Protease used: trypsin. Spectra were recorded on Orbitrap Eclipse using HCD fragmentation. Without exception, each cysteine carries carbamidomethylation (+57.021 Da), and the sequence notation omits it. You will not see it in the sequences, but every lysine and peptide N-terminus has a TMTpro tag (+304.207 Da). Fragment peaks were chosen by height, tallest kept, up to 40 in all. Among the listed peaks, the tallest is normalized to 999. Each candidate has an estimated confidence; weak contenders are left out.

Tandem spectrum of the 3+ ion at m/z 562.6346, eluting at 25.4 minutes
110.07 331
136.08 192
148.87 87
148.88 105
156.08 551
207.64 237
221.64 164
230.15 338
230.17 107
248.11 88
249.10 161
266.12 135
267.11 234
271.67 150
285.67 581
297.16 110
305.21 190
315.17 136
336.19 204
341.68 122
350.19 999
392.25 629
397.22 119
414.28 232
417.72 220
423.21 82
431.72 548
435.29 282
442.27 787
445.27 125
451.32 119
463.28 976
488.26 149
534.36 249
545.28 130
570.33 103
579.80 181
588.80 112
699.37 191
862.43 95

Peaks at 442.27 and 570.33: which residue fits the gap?
The interval measures 128.06 and matches glutamine (Q), residue mass 128.06.

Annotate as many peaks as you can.
y1 +H at 156.08, y3 +LQ at 397.22, b1 +H at 442.27, b1++ at 221.64, b2 +Q at 570.33, b2++ at 285.67, b3 +E at 699.37, b3++ at 350.19, b4 +Y at 862.43, b4++ at 431.72, b5++ +L at 488.26, b6++ +N at 545.28, b7++ +S at 588.80, y2-H2O at 266.12, y2-NH3 at 267.11, b3-NH3++ at 341.68, b4-NH3++ at 423.21, b7-H2O++ at 579.80, a1 at 414.28, internal LNS-H2O at 297.16, internal LNS at 315.17, immonium H at 110.07, immonium Y at 136.08, whole tag at 305.21

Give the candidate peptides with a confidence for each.
HQEYLNSILQH
Confidence: 99%
Not ruled out: none close

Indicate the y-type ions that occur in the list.
y1 and y3.

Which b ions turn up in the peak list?
b1, b2, b3, b4, b5, b6 and b7.